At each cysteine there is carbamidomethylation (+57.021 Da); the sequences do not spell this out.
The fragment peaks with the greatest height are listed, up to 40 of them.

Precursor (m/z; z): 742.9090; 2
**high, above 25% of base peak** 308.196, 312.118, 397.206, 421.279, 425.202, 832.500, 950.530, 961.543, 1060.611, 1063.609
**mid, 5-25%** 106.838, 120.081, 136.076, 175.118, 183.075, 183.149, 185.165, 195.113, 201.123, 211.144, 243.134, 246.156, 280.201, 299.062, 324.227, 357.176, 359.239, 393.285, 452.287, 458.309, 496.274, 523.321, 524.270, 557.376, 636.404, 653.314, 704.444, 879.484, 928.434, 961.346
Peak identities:
y(1) +R	175.118
y(2) +A	246.156
y(3) +L	359.239
y(4) +V	458.309
y(5) +V	557.376
y(6) +F	704.444
y(7) +Q	832.500
y(8) +E	961.543
y(9) +V	1060.611
b(2) +(-17.03)-QA	183.075
b(3) +E	312.118
b(4) +L	425.202
b(5) +V	524.270
b(6) +E	653.314
b(8) +QF	928.434
a(4)	397.206
a(5)	496.274
internal EL	243.134
internal VEQ	357.176
imm F	120.081
Proposed sequence: (-17.03)-QAELVEQFVVLAR
Conf.: 99%
Modifications: cyclisation to pyroglutamate on the N-terminus
Elemental formula: C68H109N17O20
Precursor mass error: -0.0 ppm
Neutral mass: 1483.803 Da
Order not fixed by the main ion series: Q1-A2

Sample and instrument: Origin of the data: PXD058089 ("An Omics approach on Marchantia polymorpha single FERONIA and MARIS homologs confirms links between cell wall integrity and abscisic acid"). Biological source: Marchantia polymorpha. Sample conditions: run type: fraction series; material: thallus with rhizoids; pooled conditions: Tak-1, Tak-2, Mpfer-1, Mpmri-1; extract: strong cation exchange fractionation; fraction: SCX fraction 5. The digesting enzyme was trypsin. The peptide ions were fragmented by HCD; the mass spectrometer was Q Exactive Plus.